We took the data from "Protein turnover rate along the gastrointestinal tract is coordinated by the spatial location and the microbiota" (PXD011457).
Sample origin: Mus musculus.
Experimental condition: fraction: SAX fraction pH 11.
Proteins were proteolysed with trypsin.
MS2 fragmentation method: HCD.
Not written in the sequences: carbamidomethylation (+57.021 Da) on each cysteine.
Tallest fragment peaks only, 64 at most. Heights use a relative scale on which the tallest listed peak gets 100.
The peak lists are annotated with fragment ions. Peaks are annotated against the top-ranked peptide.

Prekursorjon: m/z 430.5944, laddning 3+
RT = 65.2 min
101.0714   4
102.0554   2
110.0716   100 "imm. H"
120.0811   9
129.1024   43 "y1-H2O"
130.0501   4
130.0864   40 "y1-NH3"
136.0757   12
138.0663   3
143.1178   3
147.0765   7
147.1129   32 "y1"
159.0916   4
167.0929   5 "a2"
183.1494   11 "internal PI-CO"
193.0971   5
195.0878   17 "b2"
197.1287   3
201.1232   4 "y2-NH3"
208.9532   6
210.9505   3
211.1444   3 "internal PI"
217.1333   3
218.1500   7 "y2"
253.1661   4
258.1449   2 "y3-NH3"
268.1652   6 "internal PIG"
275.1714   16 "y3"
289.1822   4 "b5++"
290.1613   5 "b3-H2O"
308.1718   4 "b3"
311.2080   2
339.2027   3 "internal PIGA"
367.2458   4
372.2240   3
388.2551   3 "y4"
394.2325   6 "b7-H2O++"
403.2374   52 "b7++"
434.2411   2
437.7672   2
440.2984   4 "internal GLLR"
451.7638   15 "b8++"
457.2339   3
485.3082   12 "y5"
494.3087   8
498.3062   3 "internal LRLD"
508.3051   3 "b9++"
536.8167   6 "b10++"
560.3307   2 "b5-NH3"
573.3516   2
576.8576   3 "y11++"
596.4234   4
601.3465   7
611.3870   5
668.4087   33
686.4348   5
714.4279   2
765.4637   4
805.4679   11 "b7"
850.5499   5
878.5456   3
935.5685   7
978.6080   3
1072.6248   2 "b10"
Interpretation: HGLLRLDPIGAK
Confidence: very strong, 99%
Theoretical neutral mass: 1288.7616 Da
Error: -0.1 ppm
Explained intensity: 71%
Backbone bonds with an ion: 9 of 11
Source protein: GrpE protein homolog 1, mitochondrial (Grpel1, Q99LP6)
Species: Mus musculus
Residues the ladder does not order: L4-R5, L6-D7